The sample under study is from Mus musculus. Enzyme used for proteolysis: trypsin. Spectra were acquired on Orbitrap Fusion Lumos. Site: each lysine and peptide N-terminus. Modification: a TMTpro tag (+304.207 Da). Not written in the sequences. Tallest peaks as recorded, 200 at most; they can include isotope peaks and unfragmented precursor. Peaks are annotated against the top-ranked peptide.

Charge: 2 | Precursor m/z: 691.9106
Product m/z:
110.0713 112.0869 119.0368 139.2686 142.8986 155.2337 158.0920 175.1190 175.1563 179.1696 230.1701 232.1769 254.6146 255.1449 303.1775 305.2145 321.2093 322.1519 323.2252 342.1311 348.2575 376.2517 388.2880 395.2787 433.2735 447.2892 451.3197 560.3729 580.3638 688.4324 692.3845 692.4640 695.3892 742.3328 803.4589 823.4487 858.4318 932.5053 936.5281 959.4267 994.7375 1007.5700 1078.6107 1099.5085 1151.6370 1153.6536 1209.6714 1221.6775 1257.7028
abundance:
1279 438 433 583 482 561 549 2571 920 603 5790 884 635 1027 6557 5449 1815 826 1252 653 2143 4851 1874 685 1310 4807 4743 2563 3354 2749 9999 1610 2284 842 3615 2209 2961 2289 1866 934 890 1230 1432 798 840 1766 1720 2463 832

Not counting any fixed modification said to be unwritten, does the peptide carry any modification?
No reportable modification.

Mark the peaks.
cleaved tag 305.2145 | a1 348.2575 | b1 376.2517 | b2 447.2892 | y1 451.3197 | b3 560.3729 | y2 580.3638 | b4 688.4324 | y3 695.3892 | b5 803.4589 | y4 823.4487 | b6 932.5053 | y5 936.5281 | y6 1007.5700

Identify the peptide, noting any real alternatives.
{"AALQDEK": "99%"}

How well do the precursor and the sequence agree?
The error is +0.3 ppm, given a calculated m/z of 691.9104.

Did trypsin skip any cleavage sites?
No missed sites.